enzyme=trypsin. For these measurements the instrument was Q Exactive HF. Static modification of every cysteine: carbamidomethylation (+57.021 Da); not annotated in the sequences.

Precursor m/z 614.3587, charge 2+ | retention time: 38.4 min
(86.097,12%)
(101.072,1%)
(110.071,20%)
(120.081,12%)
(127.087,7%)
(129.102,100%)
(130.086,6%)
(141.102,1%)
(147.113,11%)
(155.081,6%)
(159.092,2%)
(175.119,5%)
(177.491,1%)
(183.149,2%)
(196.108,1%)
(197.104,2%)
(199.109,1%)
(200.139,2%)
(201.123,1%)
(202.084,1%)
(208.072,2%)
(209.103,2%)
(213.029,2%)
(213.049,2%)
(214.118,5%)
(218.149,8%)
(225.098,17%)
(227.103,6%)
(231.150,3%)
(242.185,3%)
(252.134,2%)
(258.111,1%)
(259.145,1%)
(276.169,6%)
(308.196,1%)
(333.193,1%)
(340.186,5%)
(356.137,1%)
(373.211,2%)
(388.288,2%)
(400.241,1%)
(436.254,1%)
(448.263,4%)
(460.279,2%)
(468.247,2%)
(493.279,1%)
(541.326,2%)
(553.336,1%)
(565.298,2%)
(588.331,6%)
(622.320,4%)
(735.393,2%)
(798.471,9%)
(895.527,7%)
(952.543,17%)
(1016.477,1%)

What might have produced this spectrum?
FKGPPIGAEIAK
P(correct): 99%
Close rivals: none

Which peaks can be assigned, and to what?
{"L/I immonium": 86.10, "F immonium": 120.08, "y(1)-H2O": 129.10, "y(1)-NH3": 130.09, "y(1)": 147.11, "y(2)-H2O": 200.14, "y(2)-NH3": 201.12, "y(2)": 218.15, "internal GPP": 252.13, "b(2)-NH3": 259.15, "b(2)": 276.17, "internal PPI": 308.20, "b(3)": 333.19, "internal PPIGA": 436.25, "y(9) 2+": 448.26, "y(4)": 460.28, "internal PIGAE": 468.25, "internal PPIGAE": 565.30, "y(6)": 588.33, "y(8)": 798.47, "y(9)": 895.53, "y(10)": 952.54}